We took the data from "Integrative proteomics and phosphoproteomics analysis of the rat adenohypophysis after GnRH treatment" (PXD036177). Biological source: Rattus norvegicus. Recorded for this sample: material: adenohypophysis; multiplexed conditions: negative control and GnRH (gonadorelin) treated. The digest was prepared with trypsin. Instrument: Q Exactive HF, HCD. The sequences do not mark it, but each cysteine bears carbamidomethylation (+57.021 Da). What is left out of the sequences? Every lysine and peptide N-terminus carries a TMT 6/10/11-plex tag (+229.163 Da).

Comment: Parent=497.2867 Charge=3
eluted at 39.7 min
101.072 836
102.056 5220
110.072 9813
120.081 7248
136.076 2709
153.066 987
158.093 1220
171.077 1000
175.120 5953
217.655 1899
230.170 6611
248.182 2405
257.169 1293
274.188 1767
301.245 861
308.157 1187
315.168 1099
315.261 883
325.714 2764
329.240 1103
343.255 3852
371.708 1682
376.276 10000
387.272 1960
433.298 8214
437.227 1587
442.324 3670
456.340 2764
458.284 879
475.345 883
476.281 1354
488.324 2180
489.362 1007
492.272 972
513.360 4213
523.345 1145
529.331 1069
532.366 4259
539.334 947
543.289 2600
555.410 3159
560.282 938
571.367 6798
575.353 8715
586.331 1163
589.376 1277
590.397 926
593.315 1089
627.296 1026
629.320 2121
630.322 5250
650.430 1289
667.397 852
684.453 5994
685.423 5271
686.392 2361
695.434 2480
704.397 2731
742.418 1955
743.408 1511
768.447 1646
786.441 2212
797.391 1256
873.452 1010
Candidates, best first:
1. LLDNTESTLVR, 0.99
Mass error: +2.2 ppm
Intensity explained: 30%
Bonds covered: 9 of 10
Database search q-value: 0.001
Source protein: Laminin subunit alpha-5 (Lama5, F1MAN8)
Location: 2265-2275
Neutral mass: 1488.838 Da
Residues the ladder does not order: N4-T5
Identified fragments: 175.120 -> y1, 274.188 -> y2, 387.272 -> y3, 488.324 -> y4, 575.353 -> y5, 704.397 -> y6, 343.255 -> b1, 456.340 -> b2, 571.367 -> b3, 158.093 -> y1-NH3, 667.397 -> b4-H2O, 768.447 -> b5-H2O, 315.261 -> a1, 102.056 -> imm. E, 230.170 -> whole tag